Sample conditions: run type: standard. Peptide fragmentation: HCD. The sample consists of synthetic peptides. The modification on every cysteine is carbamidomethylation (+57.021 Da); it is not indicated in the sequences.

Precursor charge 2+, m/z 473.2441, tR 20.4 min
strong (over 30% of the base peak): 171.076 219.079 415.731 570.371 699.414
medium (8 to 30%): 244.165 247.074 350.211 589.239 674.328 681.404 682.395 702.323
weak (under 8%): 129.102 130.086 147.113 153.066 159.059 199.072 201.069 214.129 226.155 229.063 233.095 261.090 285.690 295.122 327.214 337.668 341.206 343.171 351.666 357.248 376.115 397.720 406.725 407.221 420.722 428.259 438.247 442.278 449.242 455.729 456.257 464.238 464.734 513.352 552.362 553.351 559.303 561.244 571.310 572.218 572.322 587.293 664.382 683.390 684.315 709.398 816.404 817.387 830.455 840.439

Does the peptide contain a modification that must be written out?
None.

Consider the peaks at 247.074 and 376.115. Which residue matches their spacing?
Observed difference: 129.041. Matching residue: glutamate (E). Residue mass: 129.043.

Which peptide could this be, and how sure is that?
DMEGRLPK [very high]

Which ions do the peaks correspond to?
147.11: y1, 244.17: y2, 357.25: y3, 513.35: y4, 570.37: y5, 285.69: y5(2+), 699.41: y6, 350.21: y6(2+), 830.46: y7, 415.73: y7(2+), 247.07: b2, 376.12: b3, 589.24: b5, 295.12: b5(2+), 702.32: b6, 351.67: b6(2+), 129.10: y1-18, 130.09: y1-17, 226.16: y2-18, 553.35: y5-17, 681.40: y6-18, 341.21: y6-18(2+), 406.73: y7-18(2+), 407.22: y7-17(2+), 229.06: b2-18, 572.22: b5-17, 684.32: b6-18, 219.08: a2, 561.24: a5, 674.33: a6, 464.24: p-18(2+), 464.73: p-17(2+), 214.13: internal GR, 233.10: internal ME-28, 261.09: internal ME, 327.21: internal GRL, 343.17: internal EGR, 456.26: internal EGRL